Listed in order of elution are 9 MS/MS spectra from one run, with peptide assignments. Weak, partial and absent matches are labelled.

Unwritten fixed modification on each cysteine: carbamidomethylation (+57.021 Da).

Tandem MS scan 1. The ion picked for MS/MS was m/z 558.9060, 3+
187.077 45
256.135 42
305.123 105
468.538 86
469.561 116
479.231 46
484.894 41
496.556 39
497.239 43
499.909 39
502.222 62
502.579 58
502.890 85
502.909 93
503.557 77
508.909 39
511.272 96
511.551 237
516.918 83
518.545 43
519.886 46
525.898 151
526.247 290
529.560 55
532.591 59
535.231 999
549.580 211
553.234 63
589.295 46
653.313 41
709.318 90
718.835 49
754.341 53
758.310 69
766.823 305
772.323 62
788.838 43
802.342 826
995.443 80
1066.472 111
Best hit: no peptide assigned

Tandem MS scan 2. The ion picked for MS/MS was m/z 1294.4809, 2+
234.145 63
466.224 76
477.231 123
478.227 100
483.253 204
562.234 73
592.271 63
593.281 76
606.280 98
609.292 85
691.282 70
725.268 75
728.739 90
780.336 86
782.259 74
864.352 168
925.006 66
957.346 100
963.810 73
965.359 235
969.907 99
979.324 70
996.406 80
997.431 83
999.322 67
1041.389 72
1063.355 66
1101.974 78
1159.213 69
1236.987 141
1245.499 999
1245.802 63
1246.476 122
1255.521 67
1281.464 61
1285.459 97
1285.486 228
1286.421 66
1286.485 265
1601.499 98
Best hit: none found

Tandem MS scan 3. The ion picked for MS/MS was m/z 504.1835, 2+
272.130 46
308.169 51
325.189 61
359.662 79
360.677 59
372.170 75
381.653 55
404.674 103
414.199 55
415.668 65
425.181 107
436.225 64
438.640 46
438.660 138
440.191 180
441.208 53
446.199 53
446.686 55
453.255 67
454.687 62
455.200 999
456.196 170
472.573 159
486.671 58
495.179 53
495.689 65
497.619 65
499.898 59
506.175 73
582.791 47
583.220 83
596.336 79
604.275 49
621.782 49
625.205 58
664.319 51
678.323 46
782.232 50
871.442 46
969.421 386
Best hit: unknown

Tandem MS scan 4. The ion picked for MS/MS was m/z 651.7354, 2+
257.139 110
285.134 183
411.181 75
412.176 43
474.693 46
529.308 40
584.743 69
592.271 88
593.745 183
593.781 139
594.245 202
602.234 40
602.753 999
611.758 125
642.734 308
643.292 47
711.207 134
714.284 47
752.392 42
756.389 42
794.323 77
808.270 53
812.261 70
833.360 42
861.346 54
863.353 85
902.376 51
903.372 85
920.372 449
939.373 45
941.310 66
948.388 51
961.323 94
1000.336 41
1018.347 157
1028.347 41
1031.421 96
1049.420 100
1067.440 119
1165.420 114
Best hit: not identified

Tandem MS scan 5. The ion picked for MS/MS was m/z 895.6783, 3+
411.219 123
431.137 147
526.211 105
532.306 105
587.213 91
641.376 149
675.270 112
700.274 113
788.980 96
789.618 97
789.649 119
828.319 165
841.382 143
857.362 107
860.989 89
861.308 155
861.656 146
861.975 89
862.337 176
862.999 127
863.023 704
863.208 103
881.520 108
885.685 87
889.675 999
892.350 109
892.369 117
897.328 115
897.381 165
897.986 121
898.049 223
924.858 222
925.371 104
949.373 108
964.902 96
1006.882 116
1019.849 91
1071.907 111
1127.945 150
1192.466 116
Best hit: unknown

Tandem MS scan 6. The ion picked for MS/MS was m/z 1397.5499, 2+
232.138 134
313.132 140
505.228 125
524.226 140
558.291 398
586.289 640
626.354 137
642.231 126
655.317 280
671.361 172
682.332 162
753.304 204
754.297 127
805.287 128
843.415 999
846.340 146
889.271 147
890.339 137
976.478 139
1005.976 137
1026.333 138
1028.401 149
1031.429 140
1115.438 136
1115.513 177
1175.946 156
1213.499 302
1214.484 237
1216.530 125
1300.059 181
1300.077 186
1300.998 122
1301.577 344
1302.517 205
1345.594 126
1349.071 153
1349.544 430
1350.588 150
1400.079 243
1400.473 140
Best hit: no peptide assigned

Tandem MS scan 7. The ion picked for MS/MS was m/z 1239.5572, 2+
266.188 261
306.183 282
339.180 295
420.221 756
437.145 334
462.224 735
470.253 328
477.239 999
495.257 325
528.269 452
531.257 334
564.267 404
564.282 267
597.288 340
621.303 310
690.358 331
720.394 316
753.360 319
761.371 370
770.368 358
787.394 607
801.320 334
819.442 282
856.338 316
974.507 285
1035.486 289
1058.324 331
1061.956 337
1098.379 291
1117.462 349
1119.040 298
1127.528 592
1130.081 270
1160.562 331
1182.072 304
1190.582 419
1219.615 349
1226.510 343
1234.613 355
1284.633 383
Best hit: no reliable match

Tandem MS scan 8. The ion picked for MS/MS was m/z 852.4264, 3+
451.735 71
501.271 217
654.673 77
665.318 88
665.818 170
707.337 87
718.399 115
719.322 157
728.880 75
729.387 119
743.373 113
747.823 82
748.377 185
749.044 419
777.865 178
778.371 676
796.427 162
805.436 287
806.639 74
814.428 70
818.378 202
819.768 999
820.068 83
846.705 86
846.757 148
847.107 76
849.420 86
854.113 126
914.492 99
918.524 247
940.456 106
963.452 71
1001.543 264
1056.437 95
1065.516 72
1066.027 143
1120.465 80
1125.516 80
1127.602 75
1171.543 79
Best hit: not identified

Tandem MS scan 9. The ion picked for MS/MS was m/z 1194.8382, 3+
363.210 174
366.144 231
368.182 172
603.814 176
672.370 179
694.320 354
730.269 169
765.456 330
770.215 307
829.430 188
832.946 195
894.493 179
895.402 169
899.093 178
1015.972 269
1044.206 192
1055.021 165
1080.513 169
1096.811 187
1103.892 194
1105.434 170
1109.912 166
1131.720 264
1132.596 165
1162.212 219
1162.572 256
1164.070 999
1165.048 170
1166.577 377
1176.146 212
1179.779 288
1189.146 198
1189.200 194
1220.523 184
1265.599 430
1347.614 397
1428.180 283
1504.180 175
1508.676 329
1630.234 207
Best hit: unidentified

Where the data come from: The biological source of the sample is Homo sapiens. The digest was prepared with trypsin. Note that the instrument was autoflex.